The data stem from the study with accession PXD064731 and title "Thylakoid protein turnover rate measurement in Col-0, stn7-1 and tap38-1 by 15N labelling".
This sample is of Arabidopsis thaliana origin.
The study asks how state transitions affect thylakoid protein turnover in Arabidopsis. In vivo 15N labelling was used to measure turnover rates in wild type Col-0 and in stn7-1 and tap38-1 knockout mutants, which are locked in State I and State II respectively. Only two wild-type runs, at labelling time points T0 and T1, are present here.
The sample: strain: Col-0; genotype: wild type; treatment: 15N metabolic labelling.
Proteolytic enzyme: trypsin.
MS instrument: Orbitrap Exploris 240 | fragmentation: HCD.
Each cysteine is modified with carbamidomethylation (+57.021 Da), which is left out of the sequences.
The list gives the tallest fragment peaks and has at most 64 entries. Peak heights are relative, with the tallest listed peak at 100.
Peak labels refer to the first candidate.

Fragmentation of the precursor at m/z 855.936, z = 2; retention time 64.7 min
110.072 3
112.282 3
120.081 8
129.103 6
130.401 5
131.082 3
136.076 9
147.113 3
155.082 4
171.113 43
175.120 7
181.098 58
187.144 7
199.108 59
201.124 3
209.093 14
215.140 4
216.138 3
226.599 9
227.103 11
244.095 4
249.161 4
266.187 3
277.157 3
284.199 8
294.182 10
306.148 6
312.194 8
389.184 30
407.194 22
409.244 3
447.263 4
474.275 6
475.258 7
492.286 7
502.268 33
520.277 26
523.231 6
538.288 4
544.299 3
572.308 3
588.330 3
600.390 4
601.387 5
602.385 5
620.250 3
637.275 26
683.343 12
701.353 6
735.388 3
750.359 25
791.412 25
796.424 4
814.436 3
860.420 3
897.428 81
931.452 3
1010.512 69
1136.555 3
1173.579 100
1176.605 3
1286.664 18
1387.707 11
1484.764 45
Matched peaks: y1 = 175.12, y4 = 523.23, y5 = 637.28, y6 = 750.36, y7 = 897.43, y8 = 1010.51, y9 = 1173.58, y10 = 1286.66, y11 = 1387.71, y12 = 1484.76, y13++ = 791.41, b2 = 227.10, b5 = 538.29, b6 = 701.35, b7 = 814.44, y5-NH3 = 620.25, b2-H2O = 209.09, b3-H2O = 306.15, b4-H2O = 407.19, b5-H2O = 520.28, b6-H2O = 683.34, b7-H2O = 796.42, a2 = 199.11, int(TL-CO) = 187.14, int(TL) = 215.14, int(LY-CO) = 249.16, int(LY) = 277.16, int(PTL-H2O) = 294.18, int(PTL) = 312.19, int(PPTL) = 409.24, int(PTLY) = 475.26, int(PPTLY) = 572.31, F immonium = 120.08, Y immonium = 136.08
Suggested sequence: EPPTLYIFINCSTR
Match probability: 99%
Also possible: none found
Modified residues: only the fixed ones | Calculated monoisotopic mass: 1709.8447 Da | Explained intensity: 70% | Cleavages seen: 11 of 13 | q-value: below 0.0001